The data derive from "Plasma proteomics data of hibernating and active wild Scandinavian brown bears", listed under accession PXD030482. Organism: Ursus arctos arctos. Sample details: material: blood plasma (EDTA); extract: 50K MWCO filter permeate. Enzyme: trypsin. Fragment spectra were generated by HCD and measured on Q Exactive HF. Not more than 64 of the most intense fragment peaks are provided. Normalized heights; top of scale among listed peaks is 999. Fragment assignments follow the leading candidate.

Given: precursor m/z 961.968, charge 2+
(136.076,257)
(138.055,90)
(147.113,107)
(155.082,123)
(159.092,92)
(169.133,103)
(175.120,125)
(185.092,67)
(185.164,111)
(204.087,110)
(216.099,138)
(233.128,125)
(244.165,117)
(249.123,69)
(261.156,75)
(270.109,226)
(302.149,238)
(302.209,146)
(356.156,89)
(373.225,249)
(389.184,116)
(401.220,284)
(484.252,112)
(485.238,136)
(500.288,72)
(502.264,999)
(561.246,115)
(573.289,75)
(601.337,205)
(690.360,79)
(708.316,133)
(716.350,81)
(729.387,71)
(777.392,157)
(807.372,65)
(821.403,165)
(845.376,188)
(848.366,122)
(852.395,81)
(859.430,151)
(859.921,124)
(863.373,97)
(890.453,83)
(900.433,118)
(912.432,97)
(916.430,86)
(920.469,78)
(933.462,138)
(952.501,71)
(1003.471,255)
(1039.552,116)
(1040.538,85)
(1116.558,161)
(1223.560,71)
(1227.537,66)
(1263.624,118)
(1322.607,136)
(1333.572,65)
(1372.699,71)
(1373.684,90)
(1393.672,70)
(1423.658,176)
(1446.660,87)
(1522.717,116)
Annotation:
| m/z | ion |
|---|---|
| 147.113 | y(1) |
| 155.082 | internal PG |
| 169.133 | a(2) |
| 261.156 | y(2) |
| 302.149 | internal PGF |
| 356.156 | internal PGSN |
| 373.225 | a(4) |
| 401.220 | b(4) |
| 484.252 | y(5)-H2O |
| 485.238 | y(5)-NH3 |
| 500.288 | b(5) |
| 502.264 | y(5) |
| 561.246 | internal PGFVC[Carbamidomethyl] |
| 601.337 | y(6) |
| 708.316 | internal PGFVC[Carbamidomethyl]F |
| 716.350 | y(7) |
| 807.372 | b(7) |
| 912.432 | y(17) 2+ |
| 916.430 | y(9) |
| 920.469 | b(8) |
| 1003.471 | y(10) |
| 1116.558 | y(11) |
| 1263.624 | y(12) |
| 1322.607 | b(12) |
| 1423.658 | y(13) |
| 1522.717 | y(14) |
Interpretation: VPGFVC[Carbamidomethyl]FISAEDVPGSNK 0.99
PTMs: carbamidomethylation on C6
Calculated monoisotopic mass: 1921.9244 Da
Matched intensity: 51%
Bond coverage: 12 of 17
Residues whose order the peaks leave open: P2-F4, A10-E11, P14-S16